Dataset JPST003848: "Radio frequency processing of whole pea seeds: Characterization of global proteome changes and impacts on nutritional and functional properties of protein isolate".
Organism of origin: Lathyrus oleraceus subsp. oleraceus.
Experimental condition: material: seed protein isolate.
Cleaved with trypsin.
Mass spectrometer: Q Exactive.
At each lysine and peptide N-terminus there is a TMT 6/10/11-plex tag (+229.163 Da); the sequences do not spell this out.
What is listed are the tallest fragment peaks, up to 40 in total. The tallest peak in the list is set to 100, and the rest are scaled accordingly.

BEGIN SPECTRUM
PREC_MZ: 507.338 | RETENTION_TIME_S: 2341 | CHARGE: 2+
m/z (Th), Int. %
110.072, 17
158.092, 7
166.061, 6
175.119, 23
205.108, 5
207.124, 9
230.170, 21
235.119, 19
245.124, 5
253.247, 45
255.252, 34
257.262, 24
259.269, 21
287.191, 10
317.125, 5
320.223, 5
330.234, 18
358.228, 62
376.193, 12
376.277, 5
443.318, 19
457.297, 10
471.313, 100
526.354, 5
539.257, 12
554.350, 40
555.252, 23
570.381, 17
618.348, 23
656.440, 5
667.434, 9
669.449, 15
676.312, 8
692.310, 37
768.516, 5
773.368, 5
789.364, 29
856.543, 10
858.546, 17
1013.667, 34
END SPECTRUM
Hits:
1. QVLVVAR - 98%
Chemical formula: C43[13C]4H85N12[15N]O11; Cleavages seen: 6 of 6; Neutral mass: 1012.661 Da
Explained peaks:
| m/z | ion |
|---|---|
| 358.23 | b1 |
| 1013.67 | p |
| 175.12 | y1 |
| 230.17 | intact tag |
| 330.23 | a1 |
| 570.38 | b3 |
| 669.45 | b4 |
| 457.30 | b2 |
| 158.09 | y1-NH3 |
| 656.44 | y6 |
| 768.52 | b5 |